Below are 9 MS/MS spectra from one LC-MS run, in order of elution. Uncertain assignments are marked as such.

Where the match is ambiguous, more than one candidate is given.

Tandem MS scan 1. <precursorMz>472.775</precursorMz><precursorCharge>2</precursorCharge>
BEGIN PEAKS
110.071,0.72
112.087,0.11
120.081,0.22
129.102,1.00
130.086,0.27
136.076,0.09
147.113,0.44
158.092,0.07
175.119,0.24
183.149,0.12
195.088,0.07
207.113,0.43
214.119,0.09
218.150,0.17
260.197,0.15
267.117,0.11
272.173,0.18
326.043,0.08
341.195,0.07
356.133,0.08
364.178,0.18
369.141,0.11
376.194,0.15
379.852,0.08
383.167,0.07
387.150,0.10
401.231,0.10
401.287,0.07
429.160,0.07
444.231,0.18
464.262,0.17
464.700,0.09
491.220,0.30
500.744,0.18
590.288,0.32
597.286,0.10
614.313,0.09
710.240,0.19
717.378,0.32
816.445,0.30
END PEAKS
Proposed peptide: KVEEQLAK (high, 99%)
PTMs: none | Order not fixed by the main ion series: E3-Q5
Peak assignments:
ion	m/z
y1	147.113
y2	218.150
y6	717.378
y7	816.445
b5	614.313
y1-H2O	129.102
y1-NH3	130.086
b5-NH3	597.286
precursor-NH3++	464.262
EEQ-H2O internal	369.141
EEQ internal	387.150

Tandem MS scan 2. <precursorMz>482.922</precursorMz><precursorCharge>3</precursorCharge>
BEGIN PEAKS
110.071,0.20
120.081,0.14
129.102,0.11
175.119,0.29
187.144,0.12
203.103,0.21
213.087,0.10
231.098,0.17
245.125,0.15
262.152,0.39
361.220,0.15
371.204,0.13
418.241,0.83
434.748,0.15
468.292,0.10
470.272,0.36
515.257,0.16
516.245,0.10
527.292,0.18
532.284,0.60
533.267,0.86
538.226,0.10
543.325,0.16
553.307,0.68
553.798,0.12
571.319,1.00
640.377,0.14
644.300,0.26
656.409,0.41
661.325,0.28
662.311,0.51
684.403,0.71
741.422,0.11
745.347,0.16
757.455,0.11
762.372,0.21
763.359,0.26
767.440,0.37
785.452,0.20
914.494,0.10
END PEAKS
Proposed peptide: DRVVTLTEN(deam)GVSR (high, 99%)
PTMs: deamidation on N9 | Order not fixed by the main ion series: D1-V3
Peak assignments:
ion	m/z
y1	175.119
y2	262.152
y3	361.220
y4	418.241
y5	533.267
y6	662.311
y7	763.359
b3	371.204
b4	470.272
b5	571.319
b6	684.403
b7	785.452
b8	914.494
y2-NH3	245.125
y5-NH3	516.245
y6-H2O	644.300
y7-H2O	745.347
b5-H2O	553.307
b7-H2O	767.440
a5	543.325
a6	656.409
a7	757.455
TE-CO internal	203.103
TE-H2O internal	213.087
TE internal	231.098

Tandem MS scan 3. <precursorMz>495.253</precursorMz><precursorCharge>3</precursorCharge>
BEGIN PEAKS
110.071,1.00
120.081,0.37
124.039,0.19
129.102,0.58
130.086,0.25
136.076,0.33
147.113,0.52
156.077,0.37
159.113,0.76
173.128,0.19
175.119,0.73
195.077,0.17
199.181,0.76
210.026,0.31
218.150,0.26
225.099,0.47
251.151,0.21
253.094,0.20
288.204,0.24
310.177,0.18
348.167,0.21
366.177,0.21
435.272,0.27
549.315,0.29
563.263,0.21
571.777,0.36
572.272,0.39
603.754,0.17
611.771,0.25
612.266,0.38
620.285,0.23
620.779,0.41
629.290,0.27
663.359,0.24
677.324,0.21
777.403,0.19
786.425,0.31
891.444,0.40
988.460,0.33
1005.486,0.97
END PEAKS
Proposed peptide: IIN(deam)HNNNNNFLR (fairly high, 85%) or something else (very low, 15%)
PTMs: deamidation on N3 | Order not fixed by the main ion series: none
Peak assignments:
ion	m/z
y1	175.119
y2	288.204
y3	435.272
y4	549.315
y5	663.359
y6	777.403
y7	891.444
y8	1005.486
y9++	571.777
y10++	629.290
y8-NH3	988.460
y9-NH3++	563.263
y10-NH3++	620.779
y11-NH3++	677.324
a2	199.181
N(deam)H-CO internal	225.099
N(deam)H internal	253.094
IN(deam)H internal	366.177
imm H	110.071
imm F	120.081

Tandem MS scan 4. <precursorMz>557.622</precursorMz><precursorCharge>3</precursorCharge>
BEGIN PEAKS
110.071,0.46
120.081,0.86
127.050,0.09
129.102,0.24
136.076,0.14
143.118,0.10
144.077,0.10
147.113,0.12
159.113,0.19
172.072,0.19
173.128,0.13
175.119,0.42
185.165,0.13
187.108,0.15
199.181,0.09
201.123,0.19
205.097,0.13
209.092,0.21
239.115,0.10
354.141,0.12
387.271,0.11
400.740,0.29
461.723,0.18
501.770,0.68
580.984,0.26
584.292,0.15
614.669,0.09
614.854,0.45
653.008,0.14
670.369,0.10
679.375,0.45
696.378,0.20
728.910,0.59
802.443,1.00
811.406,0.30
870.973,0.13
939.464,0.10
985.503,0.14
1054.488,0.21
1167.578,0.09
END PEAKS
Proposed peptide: FGISVLDQN(deam)GHDLVR (high, 99%)
PTMs: deamidation on N9 | Order not fixed by the main ion series: F1-G2, I3-V5, G10-D12, L13-V14
Peak assignments:
ion	m/z
y1	175.119
y3	387.271
y6	696.378
y7	811.406
y8	939.464
y9	1054.488
y10	1167.578
y10++	584.292
b2	205.097
y8-NH3++	461.723
imm H	110.071
imm F	120.081

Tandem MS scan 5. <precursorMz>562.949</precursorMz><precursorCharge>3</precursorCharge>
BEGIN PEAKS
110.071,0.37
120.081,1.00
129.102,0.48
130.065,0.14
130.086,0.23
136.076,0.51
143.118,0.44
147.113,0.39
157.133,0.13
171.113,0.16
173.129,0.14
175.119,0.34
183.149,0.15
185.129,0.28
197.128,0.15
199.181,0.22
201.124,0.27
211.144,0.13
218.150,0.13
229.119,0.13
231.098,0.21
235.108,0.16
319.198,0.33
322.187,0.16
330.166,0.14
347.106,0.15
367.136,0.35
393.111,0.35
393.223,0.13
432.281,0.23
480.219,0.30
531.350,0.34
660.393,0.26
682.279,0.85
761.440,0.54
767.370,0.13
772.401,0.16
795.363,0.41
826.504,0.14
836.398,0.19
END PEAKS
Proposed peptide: N(deam)NHISDIMTEVITAK (low, 60%) or NN(deam)HISDIMTEVITAK (low, 40%)
The fragments leave the site open.
Peak assignments (first sequence):
ion	m/z
y1	147.113
y2	218.150
y3	319.198
y4	432.281
y5	531.350
y6	660.393
y7	761.440
b3	367.136
b4	480.219
b6	682.279
b7	795.363
y1-H2O	129.102
y1-NH3	130.086
y2-NH3	201.124
y6-NH3++	322.187
a7	767.370
DI internal	229.119
TE internal	231.098
TEV internal	330.166
imm H	110.071

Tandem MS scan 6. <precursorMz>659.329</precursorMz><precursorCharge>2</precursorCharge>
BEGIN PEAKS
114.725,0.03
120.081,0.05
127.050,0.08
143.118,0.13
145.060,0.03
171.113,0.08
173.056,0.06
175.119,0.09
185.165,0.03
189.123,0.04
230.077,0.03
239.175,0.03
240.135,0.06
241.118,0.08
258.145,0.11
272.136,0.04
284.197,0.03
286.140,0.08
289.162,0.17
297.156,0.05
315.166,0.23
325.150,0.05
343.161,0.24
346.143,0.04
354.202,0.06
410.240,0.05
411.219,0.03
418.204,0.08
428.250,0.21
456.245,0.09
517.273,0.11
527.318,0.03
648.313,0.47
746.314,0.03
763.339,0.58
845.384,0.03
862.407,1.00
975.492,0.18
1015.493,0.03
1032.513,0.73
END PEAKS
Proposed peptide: N(deam)GIGIVDMVENR (high, 99%)
PTMs: deamidation on N1 | Order not fixed by the main ion series: N1-G2
Peak assignments:
ion	m/z
y1	175.119
y2	289.162
y3	418.204
y4	517.273
y5	648.313
y6	763.339
y7	862.407
y8	975.492
y9	1032.513
b2	173.056
b3	286.140
b4	343.161
b5	456.245
y2-NH3	272.136
y6-NH3	746.314
y7-NH3	845.384
y9-NH3	1015.493
b4-H2O	325.150
a2	145.060
a3	258.145
a4	315.166
a5	428.250
GI-CO internal	143.118
GI internal	171.113
IGI internal	284.197
VDM internal	346.143

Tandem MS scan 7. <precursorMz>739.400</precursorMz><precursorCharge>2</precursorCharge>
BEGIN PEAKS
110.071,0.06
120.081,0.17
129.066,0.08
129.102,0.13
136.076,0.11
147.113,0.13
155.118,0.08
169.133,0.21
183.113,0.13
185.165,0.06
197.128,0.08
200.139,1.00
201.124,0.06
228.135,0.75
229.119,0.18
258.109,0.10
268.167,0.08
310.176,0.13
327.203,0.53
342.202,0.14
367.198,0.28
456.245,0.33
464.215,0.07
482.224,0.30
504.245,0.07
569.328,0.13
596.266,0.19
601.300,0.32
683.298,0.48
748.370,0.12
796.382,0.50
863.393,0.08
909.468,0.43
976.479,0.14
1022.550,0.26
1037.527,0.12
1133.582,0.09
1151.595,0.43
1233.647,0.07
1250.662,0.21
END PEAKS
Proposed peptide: NLVEIILSNN(deam)GYK (high, 98%)
PTMs: deamidation on N10 | Order not fixed by the main ion series: N1-L2
Peak assignments:
ion	m/z
y1	147.113
y2	310.176
y3	367.198
y4	482.224
y5	596.266
y6	683.298
y7	796.382
y8	909.468
y9	1022.550
y10	1151.595
y11	1250.662
b2	228.135
b3	327.203
b4	456.245
b5	569.328
y1-H2O	129.102
y4-H2O	464.215
y10-H2O	1133.582
a2	200.139
LS-H2O internal	183.113
LS internal	201.124
VE internal	229.119
LVE internal	342.202
imm Y	136.076

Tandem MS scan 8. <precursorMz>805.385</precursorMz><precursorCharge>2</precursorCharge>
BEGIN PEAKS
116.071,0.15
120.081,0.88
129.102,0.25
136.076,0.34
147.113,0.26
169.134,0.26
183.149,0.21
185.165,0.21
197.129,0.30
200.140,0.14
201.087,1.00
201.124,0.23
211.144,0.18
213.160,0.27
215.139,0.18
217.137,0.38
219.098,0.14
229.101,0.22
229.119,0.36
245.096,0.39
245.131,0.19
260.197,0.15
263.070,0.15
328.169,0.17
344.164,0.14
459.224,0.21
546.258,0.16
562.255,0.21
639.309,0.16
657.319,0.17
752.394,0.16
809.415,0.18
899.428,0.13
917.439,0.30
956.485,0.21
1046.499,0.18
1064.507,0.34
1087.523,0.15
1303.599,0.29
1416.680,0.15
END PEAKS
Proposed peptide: LGEGTGAALM(ox)FPMVEA (fairly high, 90%)
PTMs: oxidation on M10 | Order not fixed by the main ion series: L1-A8, L9-M10, P12-V14, E15-A16
Peak assignments:
ion	m/z
y2	219.098
y5	546.258
b8	657.319
b10	917.439
b11	1064.507
y2-H2O	201.087
b8-H2O	639.309
b9-H2O	752.394
b10-H2O	899.428
b11-H2O	1046.499
PMV internal	328.169
imm F	120.081

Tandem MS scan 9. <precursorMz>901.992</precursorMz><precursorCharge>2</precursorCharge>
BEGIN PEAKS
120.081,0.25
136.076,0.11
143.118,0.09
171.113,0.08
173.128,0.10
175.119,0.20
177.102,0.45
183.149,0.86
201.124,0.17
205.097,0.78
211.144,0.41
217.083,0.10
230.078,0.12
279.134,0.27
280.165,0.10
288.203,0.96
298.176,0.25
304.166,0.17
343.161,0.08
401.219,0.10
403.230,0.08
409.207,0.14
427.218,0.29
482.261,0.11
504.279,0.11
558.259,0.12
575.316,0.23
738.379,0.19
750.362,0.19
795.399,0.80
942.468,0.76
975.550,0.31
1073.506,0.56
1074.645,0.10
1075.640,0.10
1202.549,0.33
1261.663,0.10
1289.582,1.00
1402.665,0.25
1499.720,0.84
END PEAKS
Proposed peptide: GLAQN(deam)MIVPVLFGSVEK (very low, 25%) or something else (medium, 75%)
Peak assignments:
ion	m/z
y9	975.550
b2	171.113
a2	143.118
imm F	120.081

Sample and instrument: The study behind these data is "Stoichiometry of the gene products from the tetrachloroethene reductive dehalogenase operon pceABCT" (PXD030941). The sample derives from Dehalobacter restrictus. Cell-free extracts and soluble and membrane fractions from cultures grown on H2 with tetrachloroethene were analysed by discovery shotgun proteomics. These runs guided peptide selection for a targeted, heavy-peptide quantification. Sonication lysis, ultracentrifugation into soluble and membrane fractions, RapiGest, reduction/alkylation, Trypsin/LysC digestion, C18 stage tip; nanoLC C18 150 min gradient on Orbitrap Exploris 480, DDA top10 HCD. Proteins were proteolysed with trypsin. The spectra come from Orbitrap Exploris 480, and fragmentation was by HCD.